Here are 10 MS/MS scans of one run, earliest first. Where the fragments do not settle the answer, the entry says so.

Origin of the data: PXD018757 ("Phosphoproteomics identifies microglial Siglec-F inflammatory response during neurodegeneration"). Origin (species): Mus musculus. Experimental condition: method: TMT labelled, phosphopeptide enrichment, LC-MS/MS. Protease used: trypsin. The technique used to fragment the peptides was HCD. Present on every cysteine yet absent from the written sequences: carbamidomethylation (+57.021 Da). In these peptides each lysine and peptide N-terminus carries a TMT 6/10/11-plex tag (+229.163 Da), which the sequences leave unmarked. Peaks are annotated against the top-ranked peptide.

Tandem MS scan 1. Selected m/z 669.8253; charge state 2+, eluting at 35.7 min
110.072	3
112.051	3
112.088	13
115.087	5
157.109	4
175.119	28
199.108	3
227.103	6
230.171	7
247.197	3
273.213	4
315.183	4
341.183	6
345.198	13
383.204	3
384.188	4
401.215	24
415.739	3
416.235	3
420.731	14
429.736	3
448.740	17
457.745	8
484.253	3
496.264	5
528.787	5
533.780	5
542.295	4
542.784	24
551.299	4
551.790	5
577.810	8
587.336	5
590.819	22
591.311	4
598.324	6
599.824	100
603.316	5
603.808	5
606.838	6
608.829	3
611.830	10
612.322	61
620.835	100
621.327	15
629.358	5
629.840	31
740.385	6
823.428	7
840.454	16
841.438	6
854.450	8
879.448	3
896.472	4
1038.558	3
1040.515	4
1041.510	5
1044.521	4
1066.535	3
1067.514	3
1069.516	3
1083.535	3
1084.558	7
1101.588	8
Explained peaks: 175.119 is y1 +R | 401.215 is y3 +PE | 345.198 is b1 +D | 416.235 is b2 +A | 629.358 is b4 +GR | 315.183 is b4++ | 157.109 is y1-H2O | 383.204 is y3-H2O | 384.188 is y3-NH3 | 484.253 is y4-H3PO4 | 896.472 is y8-H3PO4 | 448.740 is y8-H3PO4++ | 740.385 is b5-NH3 | 840.454 is b6-H3PO4 | 420.731 is b6-H3PO4++ | 533.780 is b8-H3PO4++ | 620.835 is precursor-H3PO4++ | 199.108 is internal PE-CO | 227.103 is internal PE | 112.088 is Imm-R-NH3 | 230.171 is tag ion
Putative IDs:
* DAGRQT(+79.97)PER - 0.99
Modifications: phosphorylation on T6; Formula: C48[13C]4H89N17[15N]O21P; Explained intensity: 39%; Backbone bonds with an ion: 5 of 8; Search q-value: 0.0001; Organism: Mus musculus

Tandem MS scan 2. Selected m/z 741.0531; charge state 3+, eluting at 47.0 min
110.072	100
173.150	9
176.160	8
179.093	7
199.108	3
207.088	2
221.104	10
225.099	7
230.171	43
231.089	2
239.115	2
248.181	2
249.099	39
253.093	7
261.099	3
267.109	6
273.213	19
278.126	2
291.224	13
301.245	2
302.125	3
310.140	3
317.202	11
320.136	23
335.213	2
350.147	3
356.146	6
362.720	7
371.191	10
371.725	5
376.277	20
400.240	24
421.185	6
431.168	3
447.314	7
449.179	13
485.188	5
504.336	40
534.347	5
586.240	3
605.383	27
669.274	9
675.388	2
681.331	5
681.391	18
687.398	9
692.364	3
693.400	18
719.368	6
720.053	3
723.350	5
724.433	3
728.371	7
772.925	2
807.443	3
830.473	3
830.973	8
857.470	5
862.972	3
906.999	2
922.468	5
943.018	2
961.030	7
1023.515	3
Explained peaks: 376.277 is y1 +K | 447.314 is y2 +A | 534.347 is y3 +S | 807.443 is y6 +TGD | 922.468 is y7 +D | 1023.515 is y8 +T | 317.202 is b1 +S | 400.240 is b2-H3PO4 | 230.171 is tag ion
Putative IDs:
* ST(+79.97)PVKM(+15.99)TDTGDSAK - 0.85
Modifications: phosphorylation on T2 and oxidation on M6; Formula: C82[13C]12H161N19[15N]3O34PS; Explained intensity: 19%; Backbone bonds with an ion: 7 of 13; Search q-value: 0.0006; Organism: Mus musculus

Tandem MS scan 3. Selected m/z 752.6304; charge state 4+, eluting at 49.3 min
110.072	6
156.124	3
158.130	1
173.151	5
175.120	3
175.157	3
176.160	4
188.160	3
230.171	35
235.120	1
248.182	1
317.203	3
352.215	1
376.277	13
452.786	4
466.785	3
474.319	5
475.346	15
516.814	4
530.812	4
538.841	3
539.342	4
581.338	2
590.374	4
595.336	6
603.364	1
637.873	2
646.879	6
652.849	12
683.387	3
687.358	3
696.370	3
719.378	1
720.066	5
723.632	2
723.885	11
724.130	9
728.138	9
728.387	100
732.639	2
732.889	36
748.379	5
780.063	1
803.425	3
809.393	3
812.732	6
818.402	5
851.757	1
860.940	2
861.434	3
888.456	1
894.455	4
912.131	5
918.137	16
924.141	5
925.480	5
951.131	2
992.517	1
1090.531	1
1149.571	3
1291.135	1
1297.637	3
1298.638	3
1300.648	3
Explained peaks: 376.277 is y1 +K | 475.346 is y2 +V | 590.374 is y3 +D | 474.319 is y4++ +K | 538.841 is y5++ +E | 603.364 is y6++ +E | 646.879 is y7++ +S | 317.203 is b1 +S | 466.785 is b5++ | 530.812 is b6++ +Q | 595.336 is b7++ +E | 652.849 is b8++ +D | 637.873 is y7-H2O++ | 803.425 is y10-H3PO4++ | 860.940 is y11-H3PO4++ | 687.358 is b9-H3PO4++ | 809.393 is b11-H3PO4++ | 728.138 is precursor-H3PO4++++ | 748.379 is precursor-NH3++++ | 230.171 is tag ion | 539.342 is y5++ iso1
Putative IDs:
* SGKNSQEDS(+79.97)EDSEEKDVK - 0.60
* SGKNSQEDSEDS(+79.97)EEKDVK - 0.35
The peaks do not settle the modification site.
Organism: Mus musculus

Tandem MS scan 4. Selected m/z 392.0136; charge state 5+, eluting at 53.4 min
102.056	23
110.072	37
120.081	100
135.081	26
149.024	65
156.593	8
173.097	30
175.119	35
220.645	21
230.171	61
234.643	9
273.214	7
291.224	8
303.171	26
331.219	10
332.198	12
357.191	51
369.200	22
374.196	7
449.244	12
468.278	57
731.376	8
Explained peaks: 175.119 is y1 +R | 156.593 is y2++ +H | 369.200 is y3 +G | 331.219 is b1 +T | 468.278 is b2 +H | 234.643 is b2++ | 449.244 is b7+++ | 731.376 is internal EKED | 102.056 is Imm-E | 110.072 is Imm-H | 120.081 is Imm-F | 230.171 is tag ion
Putative IDs:
* THFEKEDLEGHR - 0.99
Modifications: only the fixed ones; Formula: C80[13C]8H136N22[15N]2O26; Explained intensity: 60%; Backbone bonds with an ion: 6 of 11; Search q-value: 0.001; Organism: Mus musculus

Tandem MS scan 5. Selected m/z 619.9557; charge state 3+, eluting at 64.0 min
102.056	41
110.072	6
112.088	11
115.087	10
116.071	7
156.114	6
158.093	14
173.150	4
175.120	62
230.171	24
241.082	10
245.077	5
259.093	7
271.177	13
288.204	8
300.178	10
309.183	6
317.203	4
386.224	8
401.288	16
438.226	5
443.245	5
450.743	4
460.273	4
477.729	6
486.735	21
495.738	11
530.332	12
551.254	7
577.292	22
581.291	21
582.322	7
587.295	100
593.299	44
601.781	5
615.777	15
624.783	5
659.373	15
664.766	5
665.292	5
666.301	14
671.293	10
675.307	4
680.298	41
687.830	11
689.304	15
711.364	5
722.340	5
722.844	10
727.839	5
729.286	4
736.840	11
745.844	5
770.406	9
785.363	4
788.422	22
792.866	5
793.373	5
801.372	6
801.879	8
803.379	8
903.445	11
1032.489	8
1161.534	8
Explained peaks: 175.120 is y1 +R | 288.204 is y2 +L | 401.288 is y3 +L | 530.332 is y4 +E | 659.373 is y5 +E | 788.422 is y6 +E | 903.445 is y7 +D | 1032.489 is y8 +E | 1161.534 is y9 +E | 687.830 is y11++ +GR | 317.203 is b1 +S | 664.766 is b9++ | 729.286 is b10++ +E | 158.093 is y1-NH3 | 271.177 is y2-NH3 | 770.406 is y6-H2O | 722.340 is y12-H3PO4++ | 386.224 is b2-H3PO4 | 443.245 is b3-H3PO4 | 680.298 is b4-NH3 | 300.178 is b4-H3PO4++ | 486.735 is b7-H3PO4++ | 551.254 is b8-H3PO4++ | 615.777 is b9-H3PO4++ | 736.840 is b11-H3PO4++ | 587.295 is precursor-H3PO4+++ | 241.082 is internal EE-H2O | 245.077 is internal ED | 259.093 is internal EE | 102.056 is Imm-E | 112.088 is Imm-R-NH3 | 230.171 is tag ion
Putative IDs:
* SS(+79.97)GREEDEEELLR - 0.98
Modifications: phosphorylation on S2; Formula: C69[13C]4H122N20[15N]O33P; Explained intensity: 66%; Backbone bonds with an ion: 11 of 12; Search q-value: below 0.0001; Organism: Mus musculus

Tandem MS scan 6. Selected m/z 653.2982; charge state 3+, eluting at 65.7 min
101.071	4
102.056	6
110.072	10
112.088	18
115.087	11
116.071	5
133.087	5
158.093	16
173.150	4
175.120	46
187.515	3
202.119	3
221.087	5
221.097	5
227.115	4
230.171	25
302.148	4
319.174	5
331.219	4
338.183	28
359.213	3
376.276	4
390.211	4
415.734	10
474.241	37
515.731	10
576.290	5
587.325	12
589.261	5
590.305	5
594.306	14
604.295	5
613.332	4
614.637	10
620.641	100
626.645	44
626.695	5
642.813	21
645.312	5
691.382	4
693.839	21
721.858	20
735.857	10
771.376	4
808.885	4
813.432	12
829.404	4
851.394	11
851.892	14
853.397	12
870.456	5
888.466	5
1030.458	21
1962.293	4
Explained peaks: 175.120 is y1 +R | 319.174 is y3 +GS | 390.211 is y4 +A | 576.290 is y5 +W | 359.213 is b1 +E | 474.241 is b2 +D | 587.325 is b3 +I | 415.734 is b5++ +SR | 158.093 is y1-NH3 | 302.148 is y3-NH3 | 645.312 is y6-H3PO4 | 1030.458 is y9-H3PO4 | 515.731 is y9-H3PO4++ | 693.839 is y12-H3PO4++ | 813.432 is b5-NH3 | 642.813 is b9-H3PO4++ | 735.857 is b10-H3PO4++ | 771.376 is b11-H3PO4++ | 331.219 is a1 | 620.641 is precursor-H3PO4+++ | 101.071 is Imm-Q | 102.056 is Imm-E | 112.088 is Imm-R-NH3 | 230.171 is tag ion
Putative IDs:
* EDISRPCQS(+79.97)WAGSR - 0.99
Modifications: phosphorylation on S9; Formula: C75[13C]4H126N24[15N]O29PS; Explained intensity: 61%; Backbone bonds with an ion: 8 of 13; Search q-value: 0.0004; Organism: Mus musculus

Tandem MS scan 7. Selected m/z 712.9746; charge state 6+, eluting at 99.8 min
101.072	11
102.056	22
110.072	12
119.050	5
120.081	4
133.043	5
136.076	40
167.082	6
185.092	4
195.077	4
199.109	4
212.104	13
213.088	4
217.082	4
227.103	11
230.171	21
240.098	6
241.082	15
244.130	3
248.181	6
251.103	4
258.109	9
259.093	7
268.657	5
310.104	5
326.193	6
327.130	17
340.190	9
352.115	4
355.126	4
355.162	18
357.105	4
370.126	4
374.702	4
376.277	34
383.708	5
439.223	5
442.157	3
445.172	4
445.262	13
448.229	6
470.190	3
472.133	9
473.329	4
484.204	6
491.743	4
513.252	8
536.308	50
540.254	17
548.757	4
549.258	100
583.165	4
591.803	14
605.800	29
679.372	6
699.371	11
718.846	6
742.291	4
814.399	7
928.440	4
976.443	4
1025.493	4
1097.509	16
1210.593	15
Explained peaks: 376.277 is y1 +K | 536.308 is y2 +C | 268.657 is y2++ | 699.371 is y3 +Y | 814.399 is y4 +D | 928.440 is y5 +N | 1025.493 is y6 +P | 513.252 is y6++ | 445.262 is b3 +GSA | 679.372 is b5 +PH | 340.190 is b5++ | 383.708 is b6++ +S | 448.229 is b7++ +E | 491.743 is b8++ +S | 1097.509 is b9 +D | 549.258 is b9++ | 1210.593 is b10 +I | 605.800 is b10++ | 718.846 is b12++ +PE | 976.443 is b16++ | 374.702 is b6-H2O++ | 439.223 is b7-H2O++ | 540.254 is b9-H2O++ | 185.092 is internal DP-CO | 199.109 is internal PE-CO | 212.104 is internal PN | 213.088 is internal DP | 217.082 is internal SE | 227.103 is internal PE | 240.098 is internal EQ-H2O | 241.082 is internal EE-H2O | 258.109 is internal EQ | 259.093 is internal EE | 327.130 is internal DPN | 355.162 is internal PEQ | 442.157 is internal DPND | 470.190 is internal QEDP | 484.204 is internal PEQE | 742.291 is internal PEQEEE | 101.072 is Imm-Q | 102.056 is Imm-E | 110.072 is Imm-H | 133.043 is Imm-C(cam) | 136.076 is Imm-Y | 230.171 is tag ion
Putative IDs:
* GSAPHSESDIPEQEEEILGS(+79.97)DDDEQEDPNDYCK - 0.90
Modifications: phosphorylation on S20; Formula: C167[13C]8H265N42[15N]2O76PS; Explained intensity: 86%; Backbone bonds with an ion: 15 of 32; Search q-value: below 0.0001; Organism: Mus musculus

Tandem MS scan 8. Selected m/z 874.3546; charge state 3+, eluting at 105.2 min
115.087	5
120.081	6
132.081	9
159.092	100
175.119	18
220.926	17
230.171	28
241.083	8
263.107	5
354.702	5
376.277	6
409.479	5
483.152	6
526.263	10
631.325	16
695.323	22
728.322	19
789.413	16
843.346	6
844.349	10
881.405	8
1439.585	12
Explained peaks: 175.119 is y1 +R | 526.263 is y4 +STY | 728.322 is y6 +SD | 843.346 is y7 +D | 695.323 is b5 | 881.405 is b6 +W | 631.325 is b5-CH4SO | 159.092 is Imm-W | 230.171 is tag ion
Putative IDs:
* SGM(+15.99)SSWWSS(+79.97)DDNLDSDSTYR - 0.45
* SGM(+15.99)SSWWS(+79.97)SDDNLDSDSTYR - 0.45
The peaks do not settle the modification site.
Organism: Mus musculus

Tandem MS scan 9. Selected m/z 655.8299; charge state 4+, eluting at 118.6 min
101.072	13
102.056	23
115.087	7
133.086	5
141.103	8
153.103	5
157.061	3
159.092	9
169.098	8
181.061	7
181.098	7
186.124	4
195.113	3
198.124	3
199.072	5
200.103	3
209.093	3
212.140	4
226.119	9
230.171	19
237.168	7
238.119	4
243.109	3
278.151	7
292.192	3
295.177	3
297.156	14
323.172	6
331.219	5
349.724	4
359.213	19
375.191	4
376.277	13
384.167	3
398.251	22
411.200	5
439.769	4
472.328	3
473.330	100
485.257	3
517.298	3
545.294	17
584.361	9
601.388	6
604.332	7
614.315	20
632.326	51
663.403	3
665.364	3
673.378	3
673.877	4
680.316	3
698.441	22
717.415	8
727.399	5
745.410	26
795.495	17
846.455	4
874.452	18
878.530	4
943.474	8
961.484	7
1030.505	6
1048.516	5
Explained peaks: 376.277 is y1 +K | 473.330 is y2 +P | 237.168 is y2++ | 601.388 is y3 +Q | 698.441 is y4 +P | 349.724 is y4++ | 795.495 is y5 +P | 398.251 is y5++ | 359.213 is b1 +E | 545.294 is b2 +W | 632.326 is b3 +S | 745.410 is b4 +L | 874.452 is b5 +E | 961.484 is b6 +S | 1048.516 is b7 +S | 584.361 is y3-NH3 | 878.530 is y6-H3PO4 | 439.769 is y6-H3PO4++ | 614.315 is b3-H2O | 727.399 is b4-H2O | 943.474 is b6-H2O | 1030.505 is b7-H2O | 331.219 is a1 | 517.298 is a2 | 604.332 is a3 | 717.415 is a4 | 846.455 is a5 | 141.103 is internal PA-CO | 169.098 is internal PA | 195.113 is internal PP | 198.124 is internal PQ-CO | 200.103 is internal AQ | 226.119 is internal PQ | 243.109 is internal QN | 297.156 is internal PAQ | 323.172 is internal PPQ | 411.200 is internal PAQN | 101.072 is Imm-Q | 102.056 is Imm-E | 159.092 is Imm-W | 230.171 is tag ion
Putative IDs:
* EWSLESSPAQNWT(+79.97)PPQPK - 0.99
Modifications: phosphorylation on T13; Formula: C110[13C]8H177N26[15N]2O37P; Explained intensity: 85%; Backbone bonds with an ion: 12 of 17; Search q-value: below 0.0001; Organism: Mus musculus

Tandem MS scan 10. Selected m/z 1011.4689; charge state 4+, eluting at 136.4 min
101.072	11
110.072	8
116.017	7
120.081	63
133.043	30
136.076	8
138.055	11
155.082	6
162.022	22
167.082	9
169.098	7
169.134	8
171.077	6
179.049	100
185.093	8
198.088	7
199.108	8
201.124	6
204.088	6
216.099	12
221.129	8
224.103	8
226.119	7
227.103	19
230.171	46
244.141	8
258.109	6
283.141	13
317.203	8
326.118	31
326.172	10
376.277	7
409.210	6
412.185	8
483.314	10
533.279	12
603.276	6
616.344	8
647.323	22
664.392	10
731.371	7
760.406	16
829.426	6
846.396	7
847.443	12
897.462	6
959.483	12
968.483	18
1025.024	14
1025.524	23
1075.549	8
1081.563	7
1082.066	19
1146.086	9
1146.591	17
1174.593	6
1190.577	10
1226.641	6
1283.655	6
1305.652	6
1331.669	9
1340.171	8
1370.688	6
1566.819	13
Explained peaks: 179.049 is y1 +C | 326.118 is y2 +F | 317.203 is b1 +S | 533.279 is b3 +SE | 647.323 is b4 +N | 760.406 is b5 +L | 847.443 is b6 +S | 1075.549 is b8 +LD | 1190.577 is b9 +D | 968.483 is b13++ | 1025.024 is b14++ +L | 1081.563 is b15++ +I | 1146.086 is b16++ +E | 1174.593 is b17++ +G | 829.426 is b6-H2O | 959.483 is b13-H2O++ | 155.082 is internal PG | 198.088 is internal NT-H2O | 201.124 is internal LS | 216.099 is internal NT | 258.109 is internal QE | 283.141 is internal PGQ | 412.185 is internal PGQE | 101.072 is Imm-Q | 120.081 is Imm-F | 133.043 is Imm-C(cam) | 230.171 is tag ion | 1025.524 is b14++ iso1 | 1146.591 is b16++ iso1
Putative IDs:
* SSENLSLDDCNKNLIEGFNS(+79.97)PGQETTLNTFC - 0.65
* SSENLSLDDCNKNLIEGFNSPGQETT(+79.97)LNTFC - 0.10
* SSENLSLDDCNKNLIEGFNSPGQET(+79.97)TLNTFC - 0.10
The peaks do not settle the modification site.
Organism: Mus musculus